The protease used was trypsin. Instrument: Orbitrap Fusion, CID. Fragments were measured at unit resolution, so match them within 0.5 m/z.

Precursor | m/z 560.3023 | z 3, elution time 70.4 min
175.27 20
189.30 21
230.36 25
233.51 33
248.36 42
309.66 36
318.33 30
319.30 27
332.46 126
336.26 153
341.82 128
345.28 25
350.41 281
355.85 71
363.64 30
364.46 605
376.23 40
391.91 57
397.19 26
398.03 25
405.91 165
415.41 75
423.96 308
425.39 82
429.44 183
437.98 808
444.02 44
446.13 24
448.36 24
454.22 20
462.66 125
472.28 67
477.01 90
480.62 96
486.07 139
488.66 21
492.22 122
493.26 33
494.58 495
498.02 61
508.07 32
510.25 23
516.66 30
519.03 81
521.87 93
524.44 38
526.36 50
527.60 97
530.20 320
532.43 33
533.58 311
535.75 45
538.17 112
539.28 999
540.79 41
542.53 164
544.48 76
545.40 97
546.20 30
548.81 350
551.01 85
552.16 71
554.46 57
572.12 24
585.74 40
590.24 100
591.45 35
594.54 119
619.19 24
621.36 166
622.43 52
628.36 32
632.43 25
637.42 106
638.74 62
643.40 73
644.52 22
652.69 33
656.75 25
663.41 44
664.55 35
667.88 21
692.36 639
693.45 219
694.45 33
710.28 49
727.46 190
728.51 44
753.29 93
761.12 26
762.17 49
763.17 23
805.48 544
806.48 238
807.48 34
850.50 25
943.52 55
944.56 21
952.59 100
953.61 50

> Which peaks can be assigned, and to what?
345.28 is y2 +K(ac)R, 492.22 is y3 +F, 621.36 is y4 +E, 692.36 is y5 +A, 805.48 is y6 +I, 952.59 is y7 +F, 477.01 is y7^2, 545.40 is y8^2 +H, 590.24 is b3 +(tmt)-M(ox)VN, 727.46 is b4 +H, 364.46 is b4^2, 437.98 is b5^2 +F, 494.58 is b6^2 +I, 530.20 is b7^2 +A, 594.54 is b8^2 +E, 667.88 is b9^2 +F, 753.29 is b10^2 +K(ac), 493.26 is y3 13C, 622.43 is y4 13C, 693.45 is y5 13C, 728.51 is b4 13C, 806.48 is y6 13C, 953.61 is y7 13C

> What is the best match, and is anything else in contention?
(tmt)-M(ox)VNHFIAEFK(ac)R - very strong

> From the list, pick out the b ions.
b3, b4, b5, b6, b7, b8, b9 and b10.